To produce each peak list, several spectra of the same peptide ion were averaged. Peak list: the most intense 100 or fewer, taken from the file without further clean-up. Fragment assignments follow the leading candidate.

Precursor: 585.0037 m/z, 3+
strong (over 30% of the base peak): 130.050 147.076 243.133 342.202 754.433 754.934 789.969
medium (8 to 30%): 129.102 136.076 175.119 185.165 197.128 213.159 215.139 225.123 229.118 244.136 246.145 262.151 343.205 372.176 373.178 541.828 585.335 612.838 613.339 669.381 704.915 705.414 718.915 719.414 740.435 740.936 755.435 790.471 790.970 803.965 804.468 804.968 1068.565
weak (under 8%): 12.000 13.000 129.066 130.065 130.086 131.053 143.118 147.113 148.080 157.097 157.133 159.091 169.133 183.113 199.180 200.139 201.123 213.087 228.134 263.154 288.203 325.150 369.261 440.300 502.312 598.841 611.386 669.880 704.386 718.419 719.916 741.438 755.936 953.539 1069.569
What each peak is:
| m/z | ion |
|---|---|
| 147.076 | y1 |
| 130.050 | y1-NH3 |
| 754.433 | b13++ |
| 754.934 | b13++ isotope |
| 342.202 | internal LEV |
| 243.133 | internal LE |
| 185.165 | a2 |
| 213.159 | b2 |
| 755.435 | b13++ 2nd isotope |
| 718.915 | b12++ |
| 803.965 | b14++ |
| 229.118 | y2-NH3 |
| 804.468 | b14++ isotope |
| 719.414 | b12++ isotope |
| 225.123 | internal LE-H2O |
| 612.838 | b10++ |
| 246.145 | y2 |
| 215.139 | internal LE-CO |
| 1068.565 | b9 |
| 669.381 | b11++ |
| 613.339 | b10++ isotope |
| 804.968 | b14++ 2nd isotope |
| 611.386 | b5 |
| 369.261 | b3 |
| 953.539 | b8 |
| 719.916 | b12++ 2nd isotope |
| 1069.569 | b9 isotope |
| 228.134 | y2-H2O |
| 755.936 | b13++ 3rd isotope |
| 669.880 | b11++ isotope |
| 148.080 | y1 isotope |
| 131.053 | y1-NH3 isotope |
| 440.300 | internal RIVA |
| 129.066 | y1-H2O |
Putative IDs:
- VIRLEVNEDRIVAVQ [99%]
Modified residues: none; Molecular formula: C76H133N23O24; Theoretical neutral mass: 1751.9894 Da; Cleavages seen: 10 of 14; Protein: Chaperone protein ClpB (clpB, P63284); Residues whose order the peaks leave open: V1-I2, L4-E5, V6-E8

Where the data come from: Species: Escherichia coli. Fragmentation was carried out by HCD.